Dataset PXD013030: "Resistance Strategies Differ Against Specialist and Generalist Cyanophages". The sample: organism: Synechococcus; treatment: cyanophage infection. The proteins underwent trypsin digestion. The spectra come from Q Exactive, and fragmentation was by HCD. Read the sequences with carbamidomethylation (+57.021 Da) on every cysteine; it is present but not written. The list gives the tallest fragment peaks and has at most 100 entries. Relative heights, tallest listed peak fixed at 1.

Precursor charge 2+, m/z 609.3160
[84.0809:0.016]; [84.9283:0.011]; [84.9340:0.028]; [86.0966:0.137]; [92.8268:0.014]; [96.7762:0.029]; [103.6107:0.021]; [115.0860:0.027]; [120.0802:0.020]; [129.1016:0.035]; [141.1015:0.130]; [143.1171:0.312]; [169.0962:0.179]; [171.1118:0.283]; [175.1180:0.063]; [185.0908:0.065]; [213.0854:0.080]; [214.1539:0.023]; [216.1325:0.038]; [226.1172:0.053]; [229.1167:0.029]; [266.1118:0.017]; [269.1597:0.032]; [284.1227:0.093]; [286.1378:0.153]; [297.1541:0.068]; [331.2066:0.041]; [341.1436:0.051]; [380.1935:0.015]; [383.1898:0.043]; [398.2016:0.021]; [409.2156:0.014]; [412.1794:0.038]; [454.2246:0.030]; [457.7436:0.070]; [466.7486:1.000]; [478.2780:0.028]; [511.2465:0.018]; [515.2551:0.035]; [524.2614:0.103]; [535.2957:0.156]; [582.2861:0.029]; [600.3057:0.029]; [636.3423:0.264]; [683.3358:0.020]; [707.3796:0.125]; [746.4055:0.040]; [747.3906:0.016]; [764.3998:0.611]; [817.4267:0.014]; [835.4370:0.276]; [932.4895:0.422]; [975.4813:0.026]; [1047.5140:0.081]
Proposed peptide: GIDPAGATGFGVR [weak, 50%]; else GLDPAGATGFGVR [weak, 50%]
I/L variants: identical fragment masses.
Measured neutral mass: 1216.617 Da
Annotation for the leading candidate: {"86.10": "immonium L/I", "120.08": "immonium F", "141.10": "int(PA-CO)", "143.12": "a(2)", "169.10": "int(PA)", "171.11": "b(2)", "175.12": "y(1)", "185.09": "int(DP-CO)", "213.09": "int(DP)", "226.12": "int(PAG)", "229.12": "int(ID)", "284.12": "int(DPA)", "286.14": "b(3)", "297.15": "int(PAGA)", "331.21": "y(3)", "341.14": "int(DPAG)", "383.19": "b(4)", "398.20": "int(PAGAT)", "409.22": "y(9)-H2O²⁺", "454.22": "b(5)", "457.74": "y(10)-H2O²⁺", "466.75": "y(10)²⁺", "478.28": "y(4)", "511.25": "b(6)", "515.26": "y(11)-H2O²⁺", "524.26": "y(11)²⁺", "535.30": "y(5)", "582.29": "b(7)", "600.31": "precursor-H2O²⁺", "636.34": "y(6)", "683.34": "b(8)", "707.38": "y(7)", "764.40": "y(8)", "817.43": "y(9)-H2O", "835.44": "y(9)", "932.49": "y(10)", "1047.51": "y(11)"}